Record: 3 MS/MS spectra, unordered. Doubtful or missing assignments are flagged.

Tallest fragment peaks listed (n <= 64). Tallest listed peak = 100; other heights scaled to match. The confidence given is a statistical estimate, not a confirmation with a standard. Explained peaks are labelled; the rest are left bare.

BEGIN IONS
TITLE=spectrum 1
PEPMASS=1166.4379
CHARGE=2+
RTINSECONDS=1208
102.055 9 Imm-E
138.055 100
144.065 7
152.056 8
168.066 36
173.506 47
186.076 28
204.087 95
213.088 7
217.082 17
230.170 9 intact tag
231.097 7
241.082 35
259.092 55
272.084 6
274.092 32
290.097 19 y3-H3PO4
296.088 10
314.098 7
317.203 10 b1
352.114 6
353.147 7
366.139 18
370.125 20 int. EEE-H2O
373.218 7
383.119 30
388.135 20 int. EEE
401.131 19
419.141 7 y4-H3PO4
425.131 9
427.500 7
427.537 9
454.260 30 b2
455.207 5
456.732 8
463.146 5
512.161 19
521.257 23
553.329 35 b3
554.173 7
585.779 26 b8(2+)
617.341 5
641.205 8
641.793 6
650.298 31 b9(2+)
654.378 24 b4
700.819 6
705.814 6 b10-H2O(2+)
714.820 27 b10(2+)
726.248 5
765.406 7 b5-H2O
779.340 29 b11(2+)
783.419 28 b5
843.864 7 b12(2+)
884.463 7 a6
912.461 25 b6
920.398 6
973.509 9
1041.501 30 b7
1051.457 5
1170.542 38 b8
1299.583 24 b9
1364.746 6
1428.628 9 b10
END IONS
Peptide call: [TMT6plex]-SHVTEEEEEEEEEES[Phospho]DS
Confidence: 90%
Other contenders: [TMT6plex]-SHVTEEEEEEEEEESDS[Phospho] [10%]
Mods: a TMT 6/10/11-plex tag on the N-terminus and phosphorylation on S15
Species: Homo sapiens
Order not shown by the fragments: E13-S17

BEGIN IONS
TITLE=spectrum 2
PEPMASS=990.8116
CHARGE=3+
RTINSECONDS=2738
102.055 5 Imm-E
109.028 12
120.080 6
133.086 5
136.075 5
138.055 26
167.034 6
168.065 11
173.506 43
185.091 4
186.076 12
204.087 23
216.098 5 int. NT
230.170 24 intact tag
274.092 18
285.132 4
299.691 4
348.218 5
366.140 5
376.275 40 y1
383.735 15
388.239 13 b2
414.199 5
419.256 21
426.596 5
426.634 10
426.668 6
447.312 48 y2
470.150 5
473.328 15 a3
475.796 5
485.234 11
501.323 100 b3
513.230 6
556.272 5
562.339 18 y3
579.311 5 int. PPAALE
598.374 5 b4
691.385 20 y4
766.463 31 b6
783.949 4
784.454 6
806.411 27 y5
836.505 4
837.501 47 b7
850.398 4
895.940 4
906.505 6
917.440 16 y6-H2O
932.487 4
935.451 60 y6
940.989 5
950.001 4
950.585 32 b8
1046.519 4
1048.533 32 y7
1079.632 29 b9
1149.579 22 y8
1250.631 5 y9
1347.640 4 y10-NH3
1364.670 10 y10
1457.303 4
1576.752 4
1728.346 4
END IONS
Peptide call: [TMT6plex]-GTLPPAALES[Phospho]SDSANTTIEDEDAK[TMT6plex]
Confidence: 45%
Other contenders: [TMT6plex]-GTLPPAALESS[Phospho]DSANTTIEDEDAK[TMT6plex] [35%]; [TMT6plex]-GTLPPAALESSDS[Phospho]ANTTIEDEDAK[TMT6plex] [20%]
Species: Homo sapiens

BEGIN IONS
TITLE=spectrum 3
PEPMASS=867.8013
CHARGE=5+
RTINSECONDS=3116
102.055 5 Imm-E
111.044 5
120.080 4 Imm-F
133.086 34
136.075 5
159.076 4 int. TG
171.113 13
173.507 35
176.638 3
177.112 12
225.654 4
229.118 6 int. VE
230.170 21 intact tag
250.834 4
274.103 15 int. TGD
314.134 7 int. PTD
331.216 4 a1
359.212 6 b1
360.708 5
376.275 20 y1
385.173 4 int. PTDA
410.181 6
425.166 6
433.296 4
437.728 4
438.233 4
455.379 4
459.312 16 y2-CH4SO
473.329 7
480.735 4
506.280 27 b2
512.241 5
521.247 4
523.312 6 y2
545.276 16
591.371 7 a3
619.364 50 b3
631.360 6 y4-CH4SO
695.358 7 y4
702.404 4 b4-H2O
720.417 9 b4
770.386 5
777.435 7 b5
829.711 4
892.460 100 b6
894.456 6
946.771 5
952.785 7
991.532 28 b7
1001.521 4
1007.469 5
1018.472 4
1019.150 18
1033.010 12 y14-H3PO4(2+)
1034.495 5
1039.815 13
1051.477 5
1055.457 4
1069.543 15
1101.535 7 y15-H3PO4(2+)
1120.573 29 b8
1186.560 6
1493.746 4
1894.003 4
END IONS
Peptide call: [TMT6plex]-EFITGDVEPTDAESEWHS[Phospho]ENEEEEK[TMT6plex]LAGDM[Oxidation]K[TMT6plex]
Confidence: 90%
Mods: a TMT 6/10/11-plex tag on the N-terminus, phosphorylation on S18, a TMT 6/10/11-plex tag on K25, oxidation on M30 and a TMT 6/10/11-plex tag on K31
Species: Homo sapiens
Order not shown by the fragments: P9-A27, G28-D29

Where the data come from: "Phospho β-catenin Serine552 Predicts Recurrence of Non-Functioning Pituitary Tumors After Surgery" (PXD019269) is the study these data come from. The sample was obtained from Homo sapiens. Recorded for this sample: material: pituitary tumour tissue; clinical group: non-functioning pituitary tumour; extract: TiO2 phosphopeptide enrichment; tmt channels: non-invasive/non-recurrent (126), invasive (127, 129), recurrent (130); fraction: bRPLC fraction 8. The protease here was trypsin. Fragmentation: HCD; instrument: LTQ Orbitrap.